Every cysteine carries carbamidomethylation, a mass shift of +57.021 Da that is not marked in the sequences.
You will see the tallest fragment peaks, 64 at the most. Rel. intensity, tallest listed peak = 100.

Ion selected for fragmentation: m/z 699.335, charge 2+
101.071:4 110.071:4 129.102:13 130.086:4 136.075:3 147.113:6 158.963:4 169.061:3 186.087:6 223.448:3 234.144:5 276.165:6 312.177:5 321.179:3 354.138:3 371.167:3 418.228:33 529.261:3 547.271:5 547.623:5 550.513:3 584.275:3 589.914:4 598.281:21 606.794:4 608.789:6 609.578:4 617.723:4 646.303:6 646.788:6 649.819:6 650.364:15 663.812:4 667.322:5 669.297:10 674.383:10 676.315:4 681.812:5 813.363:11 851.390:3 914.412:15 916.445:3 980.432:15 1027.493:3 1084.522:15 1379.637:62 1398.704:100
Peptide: ANQGLTHEEPSSK [99%]
Elemental formula: C57H92N18O23 | Cleavages seen: 12 of 12 | Neutral mass: 1396.655 Da | Order taken from the database: none
Interpreted peaks: immonium Q at 101.07 | immonium H at 110.07 | y1-H2O at 129.10 | y1-NH3 at 130.09 | y1 at 147.11 | b2-NH3 at 169.06 | b2 at 186.09 | y2 at 234.14 | y3 at 321.18 | b4-NH3 at 354.14 | b4 at 371.17 | y4 at 418.23 | y5-H2O at 529.26 | y5 at 547.27 | y11-NH3++ at 598.28 | y11++ at 606.79 | y12++ at 663.81 | y6 at 676.32 | y7 at 813.36 | b8 at 851.39 | y8 at 914.41 | b9 at 980.43 | y9 at 1027.49 | y10 at 1084.52

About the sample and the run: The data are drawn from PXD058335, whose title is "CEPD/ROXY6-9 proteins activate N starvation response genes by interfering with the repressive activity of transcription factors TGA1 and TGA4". The origin of the sample is Arabidopsis thaliana. Recorded for this sample: strain: Col-0; material: root; treatment: biotin 150 µM, 1 h; extract: streptavidin pull-down of biotinylated proteins. Proteolysis: trypsin. Tandem mass spectra were obtained on Q Exactive HF. Where isotope peaks gave a fragment's charge, it was converted to its singly charged m/z.